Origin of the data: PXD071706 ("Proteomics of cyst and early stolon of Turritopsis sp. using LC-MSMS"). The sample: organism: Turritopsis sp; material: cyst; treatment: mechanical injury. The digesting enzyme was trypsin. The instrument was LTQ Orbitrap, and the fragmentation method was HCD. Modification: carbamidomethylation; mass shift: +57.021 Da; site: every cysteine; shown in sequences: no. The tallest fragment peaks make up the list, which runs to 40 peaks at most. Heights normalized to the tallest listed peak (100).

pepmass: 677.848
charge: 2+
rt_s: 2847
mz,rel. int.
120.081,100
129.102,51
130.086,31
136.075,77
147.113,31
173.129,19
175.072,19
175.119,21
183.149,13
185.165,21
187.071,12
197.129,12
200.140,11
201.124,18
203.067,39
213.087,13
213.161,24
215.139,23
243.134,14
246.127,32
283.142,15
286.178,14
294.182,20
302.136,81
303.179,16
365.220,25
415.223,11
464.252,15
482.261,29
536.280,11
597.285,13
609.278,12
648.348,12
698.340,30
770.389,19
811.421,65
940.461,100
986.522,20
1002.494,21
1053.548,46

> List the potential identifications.
SDVLELTDSTFK - 99%

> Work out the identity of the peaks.
120.081 (immonium F), 940.461 (y8), 302.136 (b3), 811.421 (y7), 129.102 (y1-H2O), 1053.548 (y9), 203.067 (b2), 130.086 (y1-NH3), 147.113 (y1), 698.340 (y6), 482.261 (y4), 213.161 (int VL), 215.139 (int LT), 185.165 (int VL-CO), 294.182 (y2), 175.072 (a2), 464.252 (y4-H2O), 243.134 (int LE), 597.285 (y5), 197.129 (int LT-H2O), 415.223 (b4)